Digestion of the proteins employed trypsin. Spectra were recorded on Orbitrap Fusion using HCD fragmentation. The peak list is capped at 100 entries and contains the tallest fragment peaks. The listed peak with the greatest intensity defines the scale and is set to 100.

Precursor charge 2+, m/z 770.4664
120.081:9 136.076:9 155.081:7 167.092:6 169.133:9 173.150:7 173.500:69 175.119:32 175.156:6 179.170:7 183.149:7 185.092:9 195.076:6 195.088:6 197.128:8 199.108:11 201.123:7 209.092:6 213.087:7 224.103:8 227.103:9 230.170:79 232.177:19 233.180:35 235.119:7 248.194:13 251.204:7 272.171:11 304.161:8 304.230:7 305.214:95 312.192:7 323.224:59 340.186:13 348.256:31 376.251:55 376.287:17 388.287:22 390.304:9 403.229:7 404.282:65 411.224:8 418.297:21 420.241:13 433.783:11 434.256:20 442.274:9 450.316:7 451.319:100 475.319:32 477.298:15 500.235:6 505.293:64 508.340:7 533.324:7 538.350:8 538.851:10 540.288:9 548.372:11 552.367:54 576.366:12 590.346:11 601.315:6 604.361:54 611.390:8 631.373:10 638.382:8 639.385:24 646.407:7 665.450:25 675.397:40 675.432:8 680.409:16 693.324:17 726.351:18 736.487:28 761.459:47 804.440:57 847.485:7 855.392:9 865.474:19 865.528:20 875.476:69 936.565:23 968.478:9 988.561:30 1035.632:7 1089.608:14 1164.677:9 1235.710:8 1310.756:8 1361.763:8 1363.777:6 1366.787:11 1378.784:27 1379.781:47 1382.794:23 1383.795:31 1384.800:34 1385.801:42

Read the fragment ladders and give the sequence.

Taking the precursor at m/z 770.4664 with its charge of 2+, we get a neutral mass of 1538.918 Da.

y series (read from the C-terminus; start 19.018, water plus a proton):
y1 451.319: +432.301 = K(+304.21)
y2 552.367: +101.048 = T
y3 665.450: +113.083 = L/I
y4 736.487: +71.037 = A
y5 865.528: +129.041 = E
y6 936.565: +71.037 = A
y7 1035.632: +99.067 = V
y8 1164.677: +129.045 = E
Taking the last y ion from MH+ leaves 375.25 = A with the terminal +304.21

b ions: N-terminus first, starting mass one proton (1.007):
b1 376.251: +375.244 = A with the terminal +304.21
b2 505.293: +129.042 = E
b3 604.361: +99.068 = V
b4 675.397: +71.036 = A
b5 804.440: +129.043 = E
b6 875.476: +71.036 = A
b7 988.561: +113.085 = L/I
b8 1089.608: +101.047 = T
From: last b ion; to: whole peptide (MH+ - H2O); difference: 432.31 = K(+304.21)

The matching peptide is [TMTpro]-AEVAEALTK[TMTpro]; 1538.917 Da is its calculated mass. Note that the steps do not separate L from I.

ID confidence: confident, 99%
Peaks accounted for:
y1: 451.32
y2: 552.37
y3: 665.45
y4: 736.49
y5: 865.53
y6: 936.57
y7: 1035.63
y8: 1164.68
b1: 376.25
b2: 505.29
b3: 604.36
b4: 675.40
b5: 804.44
b6: 875.48
b7: 988.56
b8: 1089.61
a1: 348.26
a2: 477.30
a3: 576.37
a6: 847.49
precursor-H2O 2+: 761.46
whole tag: 305.21